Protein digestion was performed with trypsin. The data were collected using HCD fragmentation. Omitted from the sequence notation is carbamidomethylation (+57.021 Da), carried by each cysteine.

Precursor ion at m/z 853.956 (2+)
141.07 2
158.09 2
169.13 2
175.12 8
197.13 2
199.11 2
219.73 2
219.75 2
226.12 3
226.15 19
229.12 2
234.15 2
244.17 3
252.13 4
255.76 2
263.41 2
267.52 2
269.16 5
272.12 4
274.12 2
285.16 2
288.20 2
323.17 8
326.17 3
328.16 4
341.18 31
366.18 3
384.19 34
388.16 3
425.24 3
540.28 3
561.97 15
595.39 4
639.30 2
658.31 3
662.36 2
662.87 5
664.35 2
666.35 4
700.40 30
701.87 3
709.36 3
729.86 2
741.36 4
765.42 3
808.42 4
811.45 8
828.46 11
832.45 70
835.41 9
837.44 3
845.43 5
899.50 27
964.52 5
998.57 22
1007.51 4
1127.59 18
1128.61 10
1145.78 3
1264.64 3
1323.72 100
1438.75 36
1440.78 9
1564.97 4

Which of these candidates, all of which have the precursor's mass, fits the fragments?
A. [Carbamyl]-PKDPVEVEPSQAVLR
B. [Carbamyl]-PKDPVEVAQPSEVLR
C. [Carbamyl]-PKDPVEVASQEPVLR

B, that is, [Carbamyl]-PKDPVEVAQPSEVLR. Matched b and y ion counts: 13 for A, 16 for B and 14 for C.

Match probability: 0.99
Peak annotations:
  141.07 b1
  158.09 y1-NH3
  169.13 int. PV-CO
  175.12 y1
  197.13 int. PV
  226.12 int. QP
  229.12 int. VE
  252.13 b2-NH3
  269.16 b2
  288.20 y2
  326.17 int. PVE
  341.18 int. KDP
  366.18 b3-H2O
  384.19 b3
  425.24 int. PVEV
  662.36 y12(2+)
  700.40 y6
  709.36 b6
  808.42 b7
  828.46 y7
  845.43 parent-NH3(2+)
  899.50 y8
  998.57 y9
  1007.51 b9
  1127.59 y10
  1323.72 y12
  1438.75 y13